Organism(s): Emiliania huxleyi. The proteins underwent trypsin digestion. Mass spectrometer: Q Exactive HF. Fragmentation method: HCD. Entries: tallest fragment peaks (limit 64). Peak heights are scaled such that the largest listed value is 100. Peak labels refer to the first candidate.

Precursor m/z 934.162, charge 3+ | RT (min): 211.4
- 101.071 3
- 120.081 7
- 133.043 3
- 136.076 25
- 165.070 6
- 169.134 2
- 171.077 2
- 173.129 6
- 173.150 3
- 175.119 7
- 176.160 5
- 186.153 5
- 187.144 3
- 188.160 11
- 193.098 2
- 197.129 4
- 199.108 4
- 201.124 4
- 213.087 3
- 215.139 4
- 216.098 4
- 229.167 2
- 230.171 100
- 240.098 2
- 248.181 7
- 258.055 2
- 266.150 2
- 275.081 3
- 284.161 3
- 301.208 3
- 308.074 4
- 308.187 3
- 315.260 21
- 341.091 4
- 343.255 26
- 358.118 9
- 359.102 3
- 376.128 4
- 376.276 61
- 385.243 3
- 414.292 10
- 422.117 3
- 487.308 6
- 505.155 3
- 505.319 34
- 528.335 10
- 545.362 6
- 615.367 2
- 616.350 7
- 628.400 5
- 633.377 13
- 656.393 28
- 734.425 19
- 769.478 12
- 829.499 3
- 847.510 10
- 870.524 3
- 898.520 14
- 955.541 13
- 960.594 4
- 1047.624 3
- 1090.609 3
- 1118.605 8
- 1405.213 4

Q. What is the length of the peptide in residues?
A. It contains 20 residues.

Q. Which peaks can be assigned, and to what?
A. Q immonium at 101.071 | C(cam) immonium at 133.043 | Y immonium at 136.076 | LS-CO internal at 173.129 | TL-CO internal at 187.144 | TL-H2O internal at 197.129 | LS internal at 201.124 | TL internal at 215.139 | NT internal at 216.098 | cleaved tag at 230.171 | C[Carbamidomethyl]N internal at 275.081 | M[Oxidation]C[Carbamidomethyl] internal at 308.074 | y3-H2O++ at 308.187 | a1 at 315.260 | b1 at 343.255 | C[Carbamidomethyl]NT-H2O internal at 358.118 | C[Carbamidomethyl]NT internal at 376.128 | y1 at 376.276 | b2 at 414.292 | M[Oxidation]C[Carbamidomethyl]N internal at 422.117 | y2-H2O at 487.308 | y2 at 505.319 | b3 at 528.335 | y3-H2O at 615.367 | y3-NH3 at 616.350 | a4 at 628.400 | y3 at 633.377 | b4 at 656.393 | y4 at 734.425 | b5 at 769.478 | y5-H2O at 829.499 | y5 at 847.510 | a6 at 870.524 | b6 at 898.520 | b7 at 955.541 | y6 at 960.594 | y7 at 1047.624 | a8 at 1090.609 | b8 at 1118.605

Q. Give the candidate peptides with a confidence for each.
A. [TMT6plex]-IANQIEGYM[Oxidation]C[Carbamidomethyl]NTLSILTQEK[TMT6plex], firm

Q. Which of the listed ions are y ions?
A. y1, y2, y3, y4, y5, y6 and y7.

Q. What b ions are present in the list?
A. b1, b2, b3, b4, b5, b6, b7 and b8.

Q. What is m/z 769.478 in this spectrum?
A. The signal at m/z 769.478 is annotated b5: the first 5 residues (IANQI), charge 1+.